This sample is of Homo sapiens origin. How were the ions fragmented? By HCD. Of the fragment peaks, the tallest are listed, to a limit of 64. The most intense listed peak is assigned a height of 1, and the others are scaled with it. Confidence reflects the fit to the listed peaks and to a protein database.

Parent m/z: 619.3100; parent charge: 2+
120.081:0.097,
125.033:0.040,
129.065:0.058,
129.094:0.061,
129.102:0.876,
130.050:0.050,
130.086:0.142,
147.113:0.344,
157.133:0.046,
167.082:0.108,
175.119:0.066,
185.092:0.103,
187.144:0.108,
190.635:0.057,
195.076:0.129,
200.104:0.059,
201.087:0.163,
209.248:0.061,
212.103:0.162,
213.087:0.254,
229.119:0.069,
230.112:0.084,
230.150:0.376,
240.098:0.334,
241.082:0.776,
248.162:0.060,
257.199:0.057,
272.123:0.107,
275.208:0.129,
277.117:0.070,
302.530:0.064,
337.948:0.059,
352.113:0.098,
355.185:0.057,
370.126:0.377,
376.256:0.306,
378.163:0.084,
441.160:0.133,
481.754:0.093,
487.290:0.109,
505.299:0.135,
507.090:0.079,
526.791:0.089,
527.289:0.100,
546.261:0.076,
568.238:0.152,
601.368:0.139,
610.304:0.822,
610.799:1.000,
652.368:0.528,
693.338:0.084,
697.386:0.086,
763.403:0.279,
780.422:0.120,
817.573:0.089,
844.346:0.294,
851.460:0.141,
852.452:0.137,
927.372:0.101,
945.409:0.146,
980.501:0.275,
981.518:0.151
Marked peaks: {"y1": 147.113, "y2": 275.208, "y3": 376.256, "y4": 505.299, "y5": 652.368, "y6": 780.422, "y7": 851.460, "y8": 980.501, "b9++": 546.261, "y1-H2O": 129.102, "y1-NH3": 130.086, "y2-H2O": 257.199, "y4-H2O": 487.290, "y6-NH3": 763.403, "y8-H2O++": 481.754, "b2-H2O": 240.098, "b2-NH3": 241.082, "b3-NH3": 370.126, "b4-NH3": 441.160, "b5-H2O": 568.238, "b7-H2O": 844.346, "a2": 230.112, "prec-H2O++": 610.304, "prec-NH3++": 610.799, "int. AQ": 200.104, "int. EA": 201.087, "int. TK": 230.150, "int. FE": 277.117, "Imm-F": 120.081}
Suggested sequence: QEEAQFETKK
Certainty: highly likely
Monoisotopic mass: 1236.5986 Da
Precursor error: +5.5 ppm
Intensity explained: 73%
Protein match: Selenoprotein F (SELENOF, O60613)
Location: 75-84
Protein's organism: Homo sapiens
Residues the ladder does not order: Q1-E2